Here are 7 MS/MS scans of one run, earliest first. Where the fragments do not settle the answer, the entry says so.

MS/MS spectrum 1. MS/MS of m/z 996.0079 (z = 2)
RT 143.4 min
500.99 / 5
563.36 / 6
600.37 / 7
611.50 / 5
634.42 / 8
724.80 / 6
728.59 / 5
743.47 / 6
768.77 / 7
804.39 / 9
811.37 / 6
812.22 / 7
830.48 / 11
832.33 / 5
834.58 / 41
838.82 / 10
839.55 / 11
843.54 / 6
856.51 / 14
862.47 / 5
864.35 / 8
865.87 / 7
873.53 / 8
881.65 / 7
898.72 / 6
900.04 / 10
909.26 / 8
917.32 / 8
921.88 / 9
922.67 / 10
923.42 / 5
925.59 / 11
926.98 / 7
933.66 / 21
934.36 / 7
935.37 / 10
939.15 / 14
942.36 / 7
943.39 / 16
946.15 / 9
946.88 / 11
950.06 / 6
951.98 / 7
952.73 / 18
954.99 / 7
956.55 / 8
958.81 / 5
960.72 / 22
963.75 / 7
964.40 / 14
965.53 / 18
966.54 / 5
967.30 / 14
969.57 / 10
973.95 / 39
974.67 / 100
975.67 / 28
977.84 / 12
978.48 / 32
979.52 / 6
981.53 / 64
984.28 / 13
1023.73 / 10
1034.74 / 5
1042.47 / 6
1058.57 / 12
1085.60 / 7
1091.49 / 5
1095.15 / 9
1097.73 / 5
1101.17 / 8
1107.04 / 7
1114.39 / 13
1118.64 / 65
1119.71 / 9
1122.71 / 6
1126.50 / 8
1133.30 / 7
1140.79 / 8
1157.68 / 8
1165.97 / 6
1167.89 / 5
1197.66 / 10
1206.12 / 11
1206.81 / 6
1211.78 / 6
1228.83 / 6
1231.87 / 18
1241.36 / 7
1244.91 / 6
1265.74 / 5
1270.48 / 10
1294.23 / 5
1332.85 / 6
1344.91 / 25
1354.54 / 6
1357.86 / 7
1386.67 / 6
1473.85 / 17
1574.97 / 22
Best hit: [Carbamyl]-MNKTELINAVAEASELSK, moderate, 75% / MNK[Carbamyl]TELINAVAEASELSK, very low, 10%
The peaks do not settle the modification site.
Precursor neutral mass: 1990.001 Da
Ion assignments (first sequence): 563.36 is y_5; 634.42 is y_6; 834.58 is y_8; 933.66 is y_9; 1118.64 is y_11; 1231.87 is y_12; 1344.91 is y_13; 1473.85 is y_14; 1574.97 is y_15; 909.26 is y_17++; 873.53 is b_7; 1058.57 is b_9; 1157.68 is b_10; 1228.83 is b_11; 1357.86 is b_12; 743.47 is b_6-NH3; 856.51 is b_7-NH3; 969.57 is b_8-H2O; 1140.79 is b_10-NH3; 1211.78 is b_11-NH3; 1119.71 is y_11 M+1

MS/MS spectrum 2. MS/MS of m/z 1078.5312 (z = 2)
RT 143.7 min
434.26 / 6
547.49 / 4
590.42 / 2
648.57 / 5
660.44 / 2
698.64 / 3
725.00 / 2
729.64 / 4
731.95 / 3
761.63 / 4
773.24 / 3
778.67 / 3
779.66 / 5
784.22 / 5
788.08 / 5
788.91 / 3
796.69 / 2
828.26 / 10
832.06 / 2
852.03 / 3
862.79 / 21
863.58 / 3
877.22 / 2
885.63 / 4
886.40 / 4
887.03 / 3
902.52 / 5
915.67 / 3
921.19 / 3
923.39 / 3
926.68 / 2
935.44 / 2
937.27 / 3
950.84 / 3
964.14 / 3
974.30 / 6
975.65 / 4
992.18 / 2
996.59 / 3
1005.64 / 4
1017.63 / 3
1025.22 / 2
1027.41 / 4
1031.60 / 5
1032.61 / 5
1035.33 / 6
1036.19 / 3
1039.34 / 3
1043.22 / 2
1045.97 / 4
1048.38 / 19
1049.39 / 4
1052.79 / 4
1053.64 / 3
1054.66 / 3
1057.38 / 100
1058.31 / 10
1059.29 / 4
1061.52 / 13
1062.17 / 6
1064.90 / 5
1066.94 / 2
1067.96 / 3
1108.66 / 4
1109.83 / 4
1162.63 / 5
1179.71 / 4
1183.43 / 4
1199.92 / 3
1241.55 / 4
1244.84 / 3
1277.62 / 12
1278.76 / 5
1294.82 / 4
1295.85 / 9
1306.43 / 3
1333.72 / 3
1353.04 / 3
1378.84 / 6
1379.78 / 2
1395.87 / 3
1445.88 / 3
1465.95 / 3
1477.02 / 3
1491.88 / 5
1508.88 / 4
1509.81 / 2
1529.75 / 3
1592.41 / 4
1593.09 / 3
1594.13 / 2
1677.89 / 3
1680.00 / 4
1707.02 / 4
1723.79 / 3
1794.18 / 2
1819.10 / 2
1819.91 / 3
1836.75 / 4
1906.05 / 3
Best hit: [Carbamyl]-TLEDRNFEMDTLTLLSSK, high, 85%
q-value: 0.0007 | Precursor neutral mass: 2155.048 Da | Order not fixed by the main ion series: T1-D4, R5-E8, L15-K18
Ion assignments: 434.26 is y_4; 547.49 is y_5; 648.57 is y_6; 761.63 is y_7; 862.79 is y_8; 1108.66 is y_10; 828.26 is y_14++; 1048.38 is b_8; 1179.71 is b_9; 1508.88 is b_12; 902.52 is b_7-NH3; 1031.60 is b_8-NH3; 1162.63 is b_9-NH3; 1277.62 is b_10-NH3; 1906.05 is b_16-NH3; 1049.39 is b_8 M+1; 1278.76 is b_10-NH3 M+1; 1509.81 is b_12 M+1

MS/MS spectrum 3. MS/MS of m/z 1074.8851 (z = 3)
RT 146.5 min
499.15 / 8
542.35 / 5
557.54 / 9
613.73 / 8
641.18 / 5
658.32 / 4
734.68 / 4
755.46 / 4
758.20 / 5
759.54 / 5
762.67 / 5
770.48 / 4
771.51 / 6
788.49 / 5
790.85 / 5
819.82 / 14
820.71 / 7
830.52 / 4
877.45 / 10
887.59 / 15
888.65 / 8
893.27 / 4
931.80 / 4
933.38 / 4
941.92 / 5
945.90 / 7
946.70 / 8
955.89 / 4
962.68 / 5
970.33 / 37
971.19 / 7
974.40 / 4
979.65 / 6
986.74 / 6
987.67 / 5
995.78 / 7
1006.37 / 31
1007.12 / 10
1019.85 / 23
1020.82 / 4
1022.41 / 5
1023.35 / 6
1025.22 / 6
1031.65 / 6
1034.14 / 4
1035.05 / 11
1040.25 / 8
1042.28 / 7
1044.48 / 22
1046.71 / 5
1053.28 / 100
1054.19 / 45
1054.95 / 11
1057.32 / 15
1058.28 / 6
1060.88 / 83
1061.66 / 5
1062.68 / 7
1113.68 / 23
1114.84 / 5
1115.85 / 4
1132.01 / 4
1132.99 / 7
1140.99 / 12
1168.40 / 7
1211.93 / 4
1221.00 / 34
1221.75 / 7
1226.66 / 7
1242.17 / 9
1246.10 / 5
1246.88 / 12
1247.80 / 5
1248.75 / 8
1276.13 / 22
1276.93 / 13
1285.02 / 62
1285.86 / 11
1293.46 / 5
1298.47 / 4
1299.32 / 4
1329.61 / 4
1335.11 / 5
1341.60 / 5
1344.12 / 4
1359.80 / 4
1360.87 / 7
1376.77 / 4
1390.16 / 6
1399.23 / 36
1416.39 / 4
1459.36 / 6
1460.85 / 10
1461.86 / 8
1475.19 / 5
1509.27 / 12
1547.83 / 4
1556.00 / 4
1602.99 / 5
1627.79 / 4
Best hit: [Carbamyl]-YGYDIQC[Carbamidomethyl]EIVGEDGIIKLPEPSSISLRK, moderate, 80%
Precursor neutral mass: 3221.633 Da
Ion assignments: 887.59 is y_8; 1113.68 is y_10; 557.54 is y_10++; 1226.66 is y_11; 819.82 is y_15++; 877.45 is y_16++; 970.33 is y_18++; 1019.85 is y_19++; 1140.99 is y_21++; 1221.00 is y_22++; 1285.02 is y_23++; 1399.23 is y_25++; 1509.27 is y_27++; 1006.37 is y_27+++; 542.35 is b_4; 1341.60 is b_11; 1360.87 is b_24++; 1460.85 is b_26++; 1044.48 is a_8; 1276.13 is y_23-H2O++ or y_23-NH3++; 888.65 is y_8 M+1; 1114.84 is y_10 M+1

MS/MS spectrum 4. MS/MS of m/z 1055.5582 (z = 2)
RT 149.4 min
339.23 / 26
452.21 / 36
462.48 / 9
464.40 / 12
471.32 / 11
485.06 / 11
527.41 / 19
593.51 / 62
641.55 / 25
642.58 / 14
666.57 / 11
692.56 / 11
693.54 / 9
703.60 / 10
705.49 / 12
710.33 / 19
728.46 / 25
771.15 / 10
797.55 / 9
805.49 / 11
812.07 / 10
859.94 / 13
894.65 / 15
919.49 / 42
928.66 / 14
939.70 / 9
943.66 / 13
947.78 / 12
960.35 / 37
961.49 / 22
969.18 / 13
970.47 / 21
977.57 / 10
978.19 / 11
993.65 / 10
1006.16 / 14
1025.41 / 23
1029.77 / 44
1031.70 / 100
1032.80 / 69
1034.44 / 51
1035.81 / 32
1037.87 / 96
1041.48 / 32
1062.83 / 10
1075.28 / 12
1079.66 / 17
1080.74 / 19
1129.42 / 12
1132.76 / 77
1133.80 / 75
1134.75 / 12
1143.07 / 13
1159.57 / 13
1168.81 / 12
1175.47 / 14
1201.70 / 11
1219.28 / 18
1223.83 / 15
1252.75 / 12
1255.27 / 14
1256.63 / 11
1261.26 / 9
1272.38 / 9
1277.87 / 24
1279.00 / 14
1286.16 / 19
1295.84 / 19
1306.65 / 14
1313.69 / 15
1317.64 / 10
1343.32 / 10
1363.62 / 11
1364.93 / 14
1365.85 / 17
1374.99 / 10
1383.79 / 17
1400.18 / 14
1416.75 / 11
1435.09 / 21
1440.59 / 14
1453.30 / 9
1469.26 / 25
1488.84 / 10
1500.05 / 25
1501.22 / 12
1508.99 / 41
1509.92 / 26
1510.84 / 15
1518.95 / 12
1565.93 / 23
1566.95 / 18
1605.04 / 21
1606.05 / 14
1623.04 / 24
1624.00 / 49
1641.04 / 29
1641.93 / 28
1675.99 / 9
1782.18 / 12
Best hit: [Carbamyl]-IVTIGGGSSYTPELVEGFIK, high, 90%
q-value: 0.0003 | Precursor neutral mass: 2109.102 Da | Order not fixed by the main ion series: I1-I4, P12-E13, G17-K20
Ion assignments: 464.40 is y_4; 593.51 is y_5; 692.56 is y_6; 805.49 is y_7; 1031.70 is y_9; 1132.76 is y_10; 1295.84 is y_11; 1641.04 is y_16; 527.41 is b_5; 641.55 is b_7; 728.46 is b_8; 1079.66 is b_11; 1365.85 is y_12-NH3; 1565.93 is y_15-H2O; 339.23 is b_3-H2O; 452.21 is b_4-H2O; 797.55 is b_9-H2O; 642.58 is b_7 M+1; 1032.80 is y_9 M+1; 1566.95 is y_15-H2O M+1; 1641.93 is y_16 M+1

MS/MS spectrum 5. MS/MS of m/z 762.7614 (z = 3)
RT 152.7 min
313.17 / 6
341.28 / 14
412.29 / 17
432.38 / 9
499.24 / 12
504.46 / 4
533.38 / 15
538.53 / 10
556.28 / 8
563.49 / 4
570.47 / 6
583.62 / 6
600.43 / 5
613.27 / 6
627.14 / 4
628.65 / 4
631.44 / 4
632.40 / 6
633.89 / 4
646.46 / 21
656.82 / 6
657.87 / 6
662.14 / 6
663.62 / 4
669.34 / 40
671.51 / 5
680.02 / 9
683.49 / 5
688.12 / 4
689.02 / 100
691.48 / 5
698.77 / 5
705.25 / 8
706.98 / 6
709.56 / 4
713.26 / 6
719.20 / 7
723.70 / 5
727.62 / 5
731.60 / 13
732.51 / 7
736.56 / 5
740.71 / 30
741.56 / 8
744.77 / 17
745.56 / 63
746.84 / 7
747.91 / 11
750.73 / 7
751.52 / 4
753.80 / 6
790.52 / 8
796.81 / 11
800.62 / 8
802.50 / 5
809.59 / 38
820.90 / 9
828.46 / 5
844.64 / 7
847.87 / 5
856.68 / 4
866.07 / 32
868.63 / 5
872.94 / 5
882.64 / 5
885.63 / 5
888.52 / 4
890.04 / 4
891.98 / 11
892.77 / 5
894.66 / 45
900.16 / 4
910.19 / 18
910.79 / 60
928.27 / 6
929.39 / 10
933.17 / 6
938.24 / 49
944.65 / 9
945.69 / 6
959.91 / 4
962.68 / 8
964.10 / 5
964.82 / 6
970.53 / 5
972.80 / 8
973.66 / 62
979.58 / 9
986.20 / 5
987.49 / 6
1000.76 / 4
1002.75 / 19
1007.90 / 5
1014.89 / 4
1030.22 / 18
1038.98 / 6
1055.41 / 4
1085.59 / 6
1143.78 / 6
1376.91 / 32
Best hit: [Carbamyl]-ALIASGIQIPNYGSVLLTVADK, high, 90%
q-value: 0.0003 | Precursor neutral mass: 2285.262 Da | Order not fixed by the main ion series: A1-L2, P10-N11, G13-L16, V19-K22
Ion assignments: 432.38 is y_4; 533.38 is y_5; 646.46 is y_6; 1002.75 is y_10; 583.62 is y_11++; 1376.91 is y_13; 689.02 is y_13++; 745.56 is y_14++; 809.59 is y_15++; 866.07 is y_16++; 894.66 is y_17++; 938.24 is y_18++; 973.66 is y_19++; 1030.22 is y_20++; 341.28 is b_3; 412.29 is b_4; 499.24 is b_5; 556.28 is b_6; 669.34 is b_7; 910.79 is b_9; 820.90 is b_16++; 680.02 is y_13-H2O++; 800.62 is y_15-H2O++; 979.58 is a_10

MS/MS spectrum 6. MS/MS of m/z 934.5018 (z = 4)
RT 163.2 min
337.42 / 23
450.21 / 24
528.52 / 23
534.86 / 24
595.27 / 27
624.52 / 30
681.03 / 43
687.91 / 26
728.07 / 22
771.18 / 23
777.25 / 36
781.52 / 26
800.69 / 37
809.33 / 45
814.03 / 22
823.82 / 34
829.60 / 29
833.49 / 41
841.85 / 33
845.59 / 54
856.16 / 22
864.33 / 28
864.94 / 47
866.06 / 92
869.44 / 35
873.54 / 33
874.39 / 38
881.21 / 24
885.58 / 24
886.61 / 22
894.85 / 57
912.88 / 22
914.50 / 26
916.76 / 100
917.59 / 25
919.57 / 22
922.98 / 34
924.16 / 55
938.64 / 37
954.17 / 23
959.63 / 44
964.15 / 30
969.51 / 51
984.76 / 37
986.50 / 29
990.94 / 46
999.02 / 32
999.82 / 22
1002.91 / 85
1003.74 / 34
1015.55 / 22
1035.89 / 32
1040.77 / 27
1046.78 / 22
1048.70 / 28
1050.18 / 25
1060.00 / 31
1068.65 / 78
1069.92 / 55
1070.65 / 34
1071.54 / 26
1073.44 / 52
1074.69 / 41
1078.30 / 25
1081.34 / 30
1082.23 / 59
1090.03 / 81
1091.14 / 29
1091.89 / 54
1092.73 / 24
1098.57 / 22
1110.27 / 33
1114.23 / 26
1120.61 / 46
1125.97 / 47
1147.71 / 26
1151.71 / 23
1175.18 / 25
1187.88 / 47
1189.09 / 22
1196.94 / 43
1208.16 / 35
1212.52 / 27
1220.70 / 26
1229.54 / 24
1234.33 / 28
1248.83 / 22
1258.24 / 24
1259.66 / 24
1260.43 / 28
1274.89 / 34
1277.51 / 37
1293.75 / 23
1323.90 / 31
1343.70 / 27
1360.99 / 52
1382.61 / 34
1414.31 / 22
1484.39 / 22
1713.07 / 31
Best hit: MVRLGDAELYVLEQLQPLIQENIVNIVDAFYK picked at isotope +1, moderate, 75% / MVRLGDAELYVLEQLQ[Deamidated]PLIQENIVNIVDAFYK, very low, 10%
A deamidated peptide is hard to tell from a heavier isotope of the unmodified one.
Precursor neutral mass: 3733.978 Da (M+1 peak)
Ion assignments (first sequence): 528.52 is y_4; 969.51 is y_8; 1068.65 is y_9; 534.86 is y_9++; 938.64 is y_16++; 1002.91 is y_17++; 1187.88 is y_20++; 1293.75 is y_22++; 624.52 is b_11++; 681.03 is b_12++; 866.06 is b_15++; 1091.89 is b_19++; 1277.51 is b_22++; 1713.07 is b_30++; 1050.18 is y_18-H2O++; 1114.23 is y_19-H2O++; 1343.70 is b_12-NH3

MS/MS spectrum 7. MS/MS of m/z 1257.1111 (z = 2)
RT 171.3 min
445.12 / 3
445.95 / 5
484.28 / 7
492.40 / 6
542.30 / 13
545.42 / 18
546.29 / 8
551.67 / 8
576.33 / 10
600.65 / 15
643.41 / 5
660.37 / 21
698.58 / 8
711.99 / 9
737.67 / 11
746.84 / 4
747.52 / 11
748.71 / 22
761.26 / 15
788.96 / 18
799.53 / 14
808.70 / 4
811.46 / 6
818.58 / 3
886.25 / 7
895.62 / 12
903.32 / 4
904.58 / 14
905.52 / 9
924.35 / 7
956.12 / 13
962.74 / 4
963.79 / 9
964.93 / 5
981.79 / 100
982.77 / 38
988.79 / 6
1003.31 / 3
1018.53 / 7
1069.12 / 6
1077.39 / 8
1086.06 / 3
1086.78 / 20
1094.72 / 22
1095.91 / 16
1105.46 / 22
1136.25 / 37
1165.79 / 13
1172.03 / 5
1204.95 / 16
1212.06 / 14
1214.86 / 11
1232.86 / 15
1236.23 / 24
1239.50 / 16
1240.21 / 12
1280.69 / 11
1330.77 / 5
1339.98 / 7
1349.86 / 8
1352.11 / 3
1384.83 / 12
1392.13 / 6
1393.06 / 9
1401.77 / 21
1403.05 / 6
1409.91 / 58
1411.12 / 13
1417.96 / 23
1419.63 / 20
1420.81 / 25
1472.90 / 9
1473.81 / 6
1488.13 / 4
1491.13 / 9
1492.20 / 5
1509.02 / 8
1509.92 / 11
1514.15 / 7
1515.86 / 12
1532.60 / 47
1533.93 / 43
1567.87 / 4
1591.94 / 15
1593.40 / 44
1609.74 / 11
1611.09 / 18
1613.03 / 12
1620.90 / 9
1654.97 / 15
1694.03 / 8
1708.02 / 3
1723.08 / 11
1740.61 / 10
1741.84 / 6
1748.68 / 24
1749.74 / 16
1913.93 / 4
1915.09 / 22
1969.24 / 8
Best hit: [Carbamyl]-SISDVLDMTVEDALSFFENIPK, high, 90%
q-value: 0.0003 | Precursor neutral mass: 2512.208 Da | Order not fixed by the main ion series: S1-V5, L6-M8, S15-F16, E18-K22
Ion assignments: 600.65 is y_5; 747.52 is y_6; 981.79 is y_8; 1094.72 is y_9; 1165.79 is y_10; 1280.69 is y_11; 1409.91 is y_12; 1509.02 is y_13; 1609.74 is y_14; 1969.24 is y_17; 545.42 is b_5; 904.58 is b_8; 1419.63 is b_13; 1532.60 is b_14; 1913.93 is b_17; 1086.78 is b_10-H2O; 1330.77 is b_12-H2O; 1401.77 is b_13-H2O; 1591.94 is y_14-H2O or a_15; 546.29 is b_5 M+1; 905.52 is b_8 M+1; 982.77 is y_8 M+1; 1095.91 is y_9 M+1

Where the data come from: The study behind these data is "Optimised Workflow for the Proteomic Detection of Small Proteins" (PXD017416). The biological material was derived from Bacillus subtilis subsp. subtilis str. 168. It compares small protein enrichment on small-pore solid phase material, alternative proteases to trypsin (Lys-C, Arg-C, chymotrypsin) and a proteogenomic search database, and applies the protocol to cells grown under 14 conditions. The sample: strain: 168 trp+; material: cells; extract: Lys-C digest; method: LTQ Orbitrap Elite, CID. Digestion: trypsin. How were the ions fragmented? By CID. Low-resolution MS/MS; allow 0.5 m/z on fragment masses.